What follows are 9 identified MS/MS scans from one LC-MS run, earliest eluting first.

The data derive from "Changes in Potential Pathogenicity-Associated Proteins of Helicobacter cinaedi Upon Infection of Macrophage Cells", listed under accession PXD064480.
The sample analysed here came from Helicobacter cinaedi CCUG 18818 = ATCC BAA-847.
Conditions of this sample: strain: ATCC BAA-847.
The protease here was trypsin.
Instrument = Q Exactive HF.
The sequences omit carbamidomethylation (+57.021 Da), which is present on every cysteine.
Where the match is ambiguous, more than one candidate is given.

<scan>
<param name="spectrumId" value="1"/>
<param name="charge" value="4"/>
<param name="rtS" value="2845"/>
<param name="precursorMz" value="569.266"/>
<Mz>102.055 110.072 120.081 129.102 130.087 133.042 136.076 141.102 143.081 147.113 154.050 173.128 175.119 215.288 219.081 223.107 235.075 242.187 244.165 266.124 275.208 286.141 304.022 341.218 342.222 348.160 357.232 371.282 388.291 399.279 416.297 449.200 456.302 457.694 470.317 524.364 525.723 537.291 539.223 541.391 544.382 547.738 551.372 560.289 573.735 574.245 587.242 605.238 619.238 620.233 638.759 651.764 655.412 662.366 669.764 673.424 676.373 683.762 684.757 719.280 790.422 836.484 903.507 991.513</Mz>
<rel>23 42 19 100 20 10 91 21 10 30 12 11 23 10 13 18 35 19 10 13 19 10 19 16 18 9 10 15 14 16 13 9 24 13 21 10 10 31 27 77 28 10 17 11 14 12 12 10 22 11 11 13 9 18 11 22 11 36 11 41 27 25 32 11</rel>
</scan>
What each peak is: 147.113: y1 +K | 275.208: y2 +K | 388.291: y3 +I | 544.382: y5 +GV | 673.424: y6 +E | 836.484: y7 +Y | 266.124: b2 +HQ | 457.694: b7++ | 539.223: b8++ +Y | 619.238: b9++ +C | 683.762: b10++ +E | 719.280: b11++ +A | 129.102: y1-H2O | 130.087: y1-NH3 | 655.412: y6-H2O | 286.141: internal-EGV | 449.200: internal-YEGV | 102.055: imm. E | 110.072: imm. H | 133.042: imm. C(cam) | 136.076: imm. Y
Match: HQTDRM(ox)EYCEAYEGVIKK as its M+1 isotope
Confidence: 0.99
Modified residues: oxidation on M6; Intensity explained: 45%; Bond coverage: 11 of 17; Neutral mass: 2273.035 Da (M+1 peak)

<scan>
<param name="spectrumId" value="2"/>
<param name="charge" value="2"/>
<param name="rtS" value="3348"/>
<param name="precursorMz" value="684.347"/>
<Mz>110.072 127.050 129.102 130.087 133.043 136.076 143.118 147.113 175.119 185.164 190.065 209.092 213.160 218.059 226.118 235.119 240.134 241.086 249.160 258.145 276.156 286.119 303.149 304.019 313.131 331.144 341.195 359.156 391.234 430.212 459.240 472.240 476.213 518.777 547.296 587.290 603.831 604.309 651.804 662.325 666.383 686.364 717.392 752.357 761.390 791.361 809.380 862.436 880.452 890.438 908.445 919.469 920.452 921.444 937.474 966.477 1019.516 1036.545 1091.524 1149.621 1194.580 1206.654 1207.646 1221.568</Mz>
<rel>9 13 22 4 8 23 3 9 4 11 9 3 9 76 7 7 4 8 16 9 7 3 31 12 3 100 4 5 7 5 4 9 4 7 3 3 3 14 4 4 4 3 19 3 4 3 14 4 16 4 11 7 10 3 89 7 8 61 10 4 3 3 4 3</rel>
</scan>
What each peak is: 147.113: y1 +K | 276.156: y2 +E | 604.309: y5 +GRD | 717.392: y6 +I | 880.452: y7 +Y | 937.474: y8 +G | 1036.545: y9 +V | 518.777: y9++ | 1149.621: y10 +I | 1206.654: y11 +G | 603.831: y11++ | 218.059: b2 +CG | 331.144: b3 +I | 430.212: b4 +V | 1091.524: b10 | 129.102: y1-H2O | 130.087: y1-NH3 | 258.145: y2-H2O | 862.436: y7-H2O | 919.469: y8-H2O | 920.452: y8-NH3 | 1019.516: y9-NH3 | 313.131: b3-H2O | 133.043: a1 | 190.065: a2 | 303.149: a3 | 185.164: internal-IV-CO | 213.160: internal-IV | 136.076: imm. Y
Match: CGIVGYIGRDEK as its M+1 isotope
Confidence: 0.99
Modified residues: only the fixed ones; Intensity explained: 74%; Bond coverage: 9 of 11; Neutral mass: 1366.679 Da (M+1 peak)

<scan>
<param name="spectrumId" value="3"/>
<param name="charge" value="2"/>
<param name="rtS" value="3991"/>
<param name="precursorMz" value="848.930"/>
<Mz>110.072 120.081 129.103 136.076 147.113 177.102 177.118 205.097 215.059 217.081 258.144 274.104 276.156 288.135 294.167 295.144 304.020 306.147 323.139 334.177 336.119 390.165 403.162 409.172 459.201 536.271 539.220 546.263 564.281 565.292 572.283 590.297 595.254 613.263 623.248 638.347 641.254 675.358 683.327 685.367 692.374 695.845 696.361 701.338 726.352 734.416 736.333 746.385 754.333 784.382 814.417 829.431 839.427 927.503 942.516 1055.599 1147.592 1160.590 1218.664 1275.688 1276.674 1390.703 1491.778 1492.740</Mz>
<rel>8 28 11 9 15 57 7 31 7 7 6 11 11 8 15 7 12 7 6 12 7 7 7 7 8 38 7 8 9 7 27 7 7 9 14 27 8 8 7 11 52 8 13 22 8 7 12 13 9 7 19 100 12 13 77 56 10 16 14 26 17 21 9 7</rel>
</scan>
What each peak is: 147.113: y1 +K | 276.156: y2 +E | 536.271: y4 +PY | 692.374: y5 +R | 829.431: y6 +H | 942.516: y7 +I | 1055.599: y8 +L | 1218.664: y9 +Y | 1275.688: y10 +G | 638.347: y10++ | 1390.703: y11 +D | 746.385: y12++ +T | 205.097: b2 +GF | 306.147: b3 +T | 641.254: b6 +DGY | 754.333: b7 +L | 1160.590: b10 +IHR | 129.103: y1-H2O | 258.144: y2-H2O | 288.135: b3-H2O | 403.162: b4-H2O | 623.248: b6-H2O | 736.333: b7-H2O | 572.283: b10-NH3++ | 177.102: a2 | 613.263: a6 | 839.427: parent-H2O++ | 217.081: internal-TD | 274.104: internal-TDG | 294.167: internal-HR | 334.177: internal-GYL | 336.119: internal-DGY | 390.165: internal-PYE | 110.072: imm. H | 120.081: imm. F | 136.076: imm. Y
Match: GFTDGYLIHRPYEK as its M+1 isotope
Confidence: 0.99
Modified residues: none; Intensity explained: 75%; Bond coverage: 11 of 13; Neutral mass: 1695.845 Da (M+1 peak)

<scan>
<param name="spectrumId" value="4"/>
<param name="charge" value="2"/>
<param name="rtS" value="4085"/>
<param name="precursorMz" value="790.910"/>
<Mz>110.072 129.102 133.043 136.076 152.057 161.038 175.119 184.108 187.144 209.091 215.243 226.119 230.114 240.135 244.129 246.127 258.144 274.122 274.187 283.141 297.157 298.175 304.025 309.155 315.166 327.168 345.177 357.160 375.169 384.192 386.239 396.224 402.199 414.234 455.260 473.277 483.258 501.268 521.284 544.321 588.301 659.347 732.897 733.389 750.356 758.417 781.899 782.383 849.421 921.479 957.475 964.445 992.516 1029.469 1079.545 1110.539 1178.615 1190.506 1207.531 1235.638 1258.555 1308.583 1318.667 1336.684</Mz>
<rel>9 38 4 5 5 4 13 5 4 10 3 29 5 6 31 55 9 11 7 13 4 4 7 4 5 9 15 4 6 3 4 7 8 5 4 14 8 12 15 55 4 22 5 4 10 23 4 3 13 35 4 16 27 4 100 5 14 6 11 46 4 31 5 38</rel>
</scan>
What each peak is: 175.119: y1 +R | 544.321: y5 | 758.417: y7 +VD | 992.516: y9 +AY | 1079.545: y10 +S | 1178.615: y11 +V | 1235.638: y12 +G | 1336.684: y13 +T | 732.897: y14++ +K | 244.129: b2 +DK | 345.177: b3 +T | 402.199: b4 +G | 501.268: b5 +V | 588.301: b6 +S | 1318.667: y13-H2O | 226.119: b2-H2O | 327.168: b3-H2O | 384.192: b4-H2O | 483.258: b5-H2O | 781.899: parent-NH3++ | 240.135: internal-TGV-H2O | 258.144: internal-TGV | 315.166: internal-GVSA | 386.239: internal-KTGV | 136.076: imm. Y
Match: DKTGVSAYVDAGQLR as its M+1 isotope
Confidence: 0.99
Modified residues: none; Intensity explained: 54%; Bond coverage: 9 of 14; Neutral mass: 1579.805 Da (M+1 peak)

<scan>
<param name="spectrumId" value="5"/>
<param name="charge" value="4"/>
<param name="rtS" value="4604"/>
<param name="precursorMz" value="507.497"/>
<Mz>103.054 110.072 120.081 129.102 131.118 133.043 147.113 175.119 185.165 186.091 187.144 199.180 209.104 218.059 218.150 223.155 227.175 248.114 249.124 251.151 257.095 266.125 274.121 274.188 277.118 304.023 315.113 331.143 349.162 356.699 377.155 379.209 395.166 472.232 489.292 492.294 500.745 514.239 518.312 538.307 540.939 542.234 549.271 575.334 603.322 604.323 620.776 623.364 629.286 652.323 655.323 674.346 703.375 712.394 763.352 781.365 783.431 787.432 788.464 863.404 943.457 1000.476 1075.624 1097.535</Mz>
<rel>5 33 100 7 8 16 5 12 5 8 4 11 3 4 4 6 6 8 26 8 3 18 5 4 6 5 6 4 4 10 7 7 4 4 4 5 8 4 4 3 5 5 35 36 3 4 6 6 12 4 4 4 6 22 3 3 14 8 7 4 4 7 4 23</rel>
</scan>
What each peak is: 175.119: y1 +R | 274.188: y2 +V | 518.312: y4 +MI | 575.334: y5 +G | 712.394: y6 +H | 356.699: y6++ | 783.431: y7 +A | 943.457: y8 +C | 472.232: y8++ | 1000.476: y9 +G | 500.745: y9++ | 1097.535: y10 +P | 549.271: y10++ | 629.286: y11++ +C | 540.939: y14+++ +HLL | 277.118: b2 +FE | 542.234: b5 +GAH | 655.323: b6 +L | 620.776: y11-NH3++ | 249.124: a2 | 514.239: a5 | 199.180: internal-LL-CO | 209.104: internal-AH | 218.059: internal-GC | 223.155: internal-HL-CO | 227.175: internal-LL | 251.151: internal-HL | 266.125: internal-GAH | 274.121: internal-LC | 315.113: internal-CPG | 379.209: internal-GAHL | 395.166: internal-EGAH | 110.072: imm. H | 120.081: imm. F | 133.043: imm. C(cam)
Match: FEGAHLLCPGCAHGMIVR as its M+2 isotope
Confidence: 0.99
Modified residues: only the fixed ones; Intensity explained: 77%; Bond coverage: 14 of 17; Neutral mass: 2025.959 Da (M+2 peak)

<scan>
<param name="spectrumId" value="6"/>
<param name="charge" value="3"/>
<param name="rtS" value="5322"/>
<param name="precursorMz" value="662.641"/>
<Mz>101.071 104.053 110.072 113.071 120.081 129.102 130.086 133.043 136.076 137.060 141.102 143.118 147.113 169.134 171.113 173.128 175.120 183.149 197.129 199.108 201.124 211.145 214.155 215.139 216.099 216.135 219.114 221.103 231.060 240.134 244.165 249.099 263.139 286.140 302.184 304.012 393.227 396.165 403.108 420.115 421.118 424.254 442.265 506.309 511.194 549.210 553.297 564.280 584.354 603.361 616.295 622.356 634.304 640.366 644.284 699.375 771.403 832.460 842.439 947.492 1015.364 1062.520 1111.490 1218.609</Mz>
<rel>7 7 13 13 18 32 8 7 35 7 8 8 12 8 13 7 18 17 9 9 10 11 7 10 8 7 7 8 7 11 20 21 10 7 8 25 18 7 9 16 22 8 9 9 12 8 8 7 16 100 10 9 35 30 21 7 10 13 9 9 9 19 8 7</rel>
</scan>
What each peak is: 175.120: y1 +R | 393.227: y3 +FA | 506.309: y4 +I | 603.361: y5 +P | 302.184: y5++ | 832.460: y7 +TQ | 947.492: y8 +D | 1062.520: y9 +N(deam) | 101.071: imm. Q | 120.081: imm. F | 136.076: imm. Y
Match: YSTAGEDSIN(deam)DTQPIFAR
Confidence: 0.85
Modified residues: deamidation on N10; Intensity explained: 29%; Bond coverage: 7 of 17; Neutral mass: 1984.901 Da

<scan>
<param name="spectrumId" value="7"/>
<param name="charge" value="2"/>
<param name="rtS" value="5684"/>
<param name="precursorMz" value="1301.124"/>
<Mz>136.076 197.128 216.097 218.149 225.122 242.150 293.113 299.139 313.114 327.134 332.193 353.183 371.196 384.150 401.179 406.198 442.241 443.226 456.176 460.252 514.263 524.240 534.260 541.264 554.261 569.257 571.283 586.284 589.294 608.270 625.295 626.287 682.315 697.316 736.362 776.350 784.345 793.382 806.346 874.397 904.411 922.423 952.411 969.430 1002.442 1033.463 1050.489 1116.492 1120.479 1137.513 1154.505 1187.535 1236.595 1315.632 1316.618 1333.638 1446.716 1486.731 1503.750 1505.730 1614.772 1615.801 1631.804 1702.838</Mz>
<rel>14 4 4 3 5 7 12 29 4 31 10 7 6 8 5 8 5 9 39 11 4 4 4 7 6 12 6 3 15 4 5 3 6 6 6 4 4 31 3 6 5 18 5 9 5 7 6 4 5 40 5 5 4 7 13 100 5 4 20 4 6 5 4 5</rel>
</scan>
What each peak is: 218.149: y2 +AK | 332.193: y3 +N | 460.252: y4 +Q | 589.294: y5 +E | 736.362: y6 +F | 793.382: y7 +G | 922.423: y8 +E | 1050.489: y9 +Q | 1137.513: y10 +S | 1236.595: y11 +V | 1333.638: y12 +P | 1446.716: y13 +L | 1503.750: y14 +G | 1631.804: y15 +Q | 1702.838: y16 +A | 327.134: b2 +YY | 456.176: b3 +E | 569.257: b4 +L | 697.316: b5 +Q | 784.345: b6 +S | 969.430: b8 +NA | 1154.505: b10 +QG | 442.241: y4-H2O | 443.226: y4-NH3 | 571.283: y5-H2O | 776.350: y7-NH3 | 904.411: y8-H2O | 1033.463: y9-NH3 | 1120.479: y10-NH3 | 1315.632: y12-H2O | 1316.618: y12-NH3 | 1486.731: y14-NH3 | 1614.772: y15-NH3 | 952.411: b8-NH3 | 299.139: a2 | 541.264: a4 | 197.128: internal-PV | 216.097: internal-QS | 242.150: internal-LQ | 293.113: internal-YE | 401.179: internal-QSNA | 406.198: internal-YEL | 136.076: imm. Y
Match: YYELQSNAQGLPVSQEGFEQNAK as its M+1 isotope
Confidence: 0.99
Modified residues: none; Intensity explained: 85%; Bond coverage: 20 of 22; Neutral mass: 2600.233 Da (M+1 peak)

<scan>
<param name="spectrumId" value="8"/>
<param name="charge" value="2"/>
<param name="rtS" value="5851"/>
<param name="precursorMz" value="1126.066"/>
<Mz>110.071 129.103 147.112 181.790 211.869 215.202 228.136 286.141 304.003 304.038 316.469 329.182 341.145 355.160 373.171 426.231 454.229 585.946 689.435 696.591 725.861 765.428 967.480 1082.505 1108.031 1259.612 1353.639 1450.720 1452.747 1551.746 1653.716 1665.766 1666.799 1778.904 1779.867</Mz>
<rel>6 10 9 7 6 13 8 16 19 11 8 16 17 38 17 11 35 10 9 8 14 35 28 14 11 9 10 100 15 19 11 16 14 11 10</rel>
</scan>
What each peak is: 147.112: y1 +K | 765.428: y6 | 967.480: y8 +SD | 1082.505: y9 +D | 1353.639: y12 +GTI | 1450.720: y13 +P | 725.861: y13++ | 1551.746: y14 +T | 1778.904: y16 +LN | 286.141: b3 +N(deam)GI | 373.171: b4 +S | 129.103: y1-H2O | 355.160: b4-H2O | 454.229: b5-H2O | 228.136: internal-LN | 329.182: internal-LNT | 426.231: internal-LNTP
Match: N(deam)GISVLNTPGTIDSDYRGEIK as its M+1 isotope
Confidence: 0.90
Modified residues: deamidation on N1; Intensity explained: 66%; Bond coverage: 10 of 20; Neutral mass: 2250.117 Da (M+1 peak)

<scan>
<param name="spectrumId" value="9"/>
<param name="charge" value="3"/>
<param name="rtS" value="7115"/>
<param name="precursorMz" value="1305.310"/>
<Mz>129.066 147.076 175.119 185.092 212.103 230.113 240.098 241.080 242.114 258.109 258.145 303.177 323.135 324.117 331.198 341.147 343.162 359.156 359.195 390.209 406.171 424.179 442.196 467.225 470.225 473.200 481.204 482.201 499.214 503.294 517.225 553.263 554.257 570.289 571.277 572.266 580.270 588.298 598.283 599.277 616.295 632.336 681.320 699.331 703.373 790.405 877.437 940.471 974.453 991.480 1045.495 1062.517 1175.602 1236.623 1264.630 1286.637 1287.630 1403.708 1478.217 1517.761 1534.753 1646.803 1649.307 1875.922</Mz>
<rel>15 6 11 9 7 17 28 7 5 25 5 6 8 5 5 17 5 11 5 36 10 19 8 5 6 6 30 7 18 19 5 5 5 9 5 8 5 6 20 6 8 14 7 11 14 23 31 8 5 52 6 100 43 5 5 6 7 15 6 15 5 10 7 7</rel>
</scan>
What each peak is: 175.119: y1 +R | 303.177: y2 +Q | 390.209: y3 +S | 503.294: y4 +I | 632.336: y5 +E | 703.373: y6 +A | 790.405: y7 +S | 877.437: y8 +S | 991.480: y9 +N | 1062.517: y10 +A | 1175.602: y11 +I | 588.298: y11++ | 1403.708: y13 +VE | 1517.761: y14 +N | 1646.803: y15 +E | 1875.922: y17 +TQ | 1478.217: y27++ | 1534.753: y28++ +I | 1649.307: y30++ +TQ | 258.109: b2 +EQ | 359.156: b3 +T | 517.225: b5 +TG | 616.295: b6 +V | 974.453: y9-NH3 | 1045.495: y10-NH3 | 1286.637: y12-H2O | 1287.630: y12-NH3 | 240.098: b2-H2O | 241.080: b2-NH3 | 341.147: b3-H2O | 442.196: b4-H2O | 499.214: b5-H2O | 598.283: b6-H2O | 699.331: b7-H2O | 940.471: b9-H2O | 230.113: a2 | 258.145: internal-TGV | 343.162: internal-ENV | 359.195: internal-TTGV | 467.225: internal-SHLE | 473.200: internal-TQEN
Match: EQTTGVTQINEAISHLESVTQENVEIANSSAEISQR as its M+1 isotope
Confidence: 0.99
Modified residues: none; Intensity explained: 77%; Bond coverage: 21 of 35; Neutral mass: 3912.908 Da (M+1 peak)